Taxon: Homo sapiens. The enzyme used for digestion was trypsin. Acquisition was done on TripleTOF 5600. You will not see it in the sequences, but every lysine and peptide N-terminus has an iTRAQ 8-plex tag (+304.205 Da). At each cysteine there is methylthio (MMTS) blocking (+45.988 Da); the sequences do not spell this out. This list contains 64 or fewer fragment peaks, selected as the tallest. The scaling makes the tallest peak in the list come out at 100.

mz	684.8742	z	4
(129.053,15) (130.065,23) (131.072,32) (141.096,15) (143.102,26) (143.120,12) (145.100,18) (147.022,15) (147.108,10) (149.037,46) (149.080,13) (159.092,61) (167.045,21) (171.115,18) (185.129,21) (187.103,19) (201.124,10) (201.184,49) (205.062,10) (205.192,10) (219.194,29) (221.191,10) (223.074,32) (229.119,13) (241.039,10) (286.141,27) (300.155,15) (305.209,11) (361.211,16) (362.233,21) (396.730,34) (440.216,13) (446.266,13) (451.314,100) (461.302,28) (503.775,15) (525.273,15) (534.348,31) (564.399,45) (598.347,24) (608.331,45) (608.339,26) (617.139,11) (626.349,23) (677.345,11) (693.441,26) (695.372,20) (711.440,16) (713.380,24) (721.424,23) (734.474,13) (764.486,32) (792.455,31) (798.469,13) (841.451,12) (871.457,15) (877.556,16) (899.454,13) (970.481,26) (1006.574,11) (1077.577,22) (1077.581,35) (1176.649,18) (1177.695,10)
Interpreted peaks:
mz,ion
451.31,y1+ +K
598.35,y2+ +M[Oxidation]
711.44,y3+ +I
798.47,y4+ +S
362.23,b1+ +G
626.35,b3+ +YT
713.38,b4+ +S
899.45,b5+ +W
970.48,b6+ +A
734.47,y4-CH4SO+
608.34,b3-H2O+
695.37,b4-H2O+
871.46,a5+
286.14,int(VAD)
300.16,int(ADL)
159.09,immonium W
305.21,cleaved tag
Best candidate: GYTSWAIGLSVADLAESIM[Oxidation]K
Confidence: fairly high
Chemical formula: C109[13C]14H198N28[15N]2O37S | Precursor error: +0.4 ppm | Cleavages seen: 9 of 19 | From protein: L-lactate dehydrogenase A chain (LDHA, P00338) | Protein positions: 246-265 | Protein's organism: Homo sapiens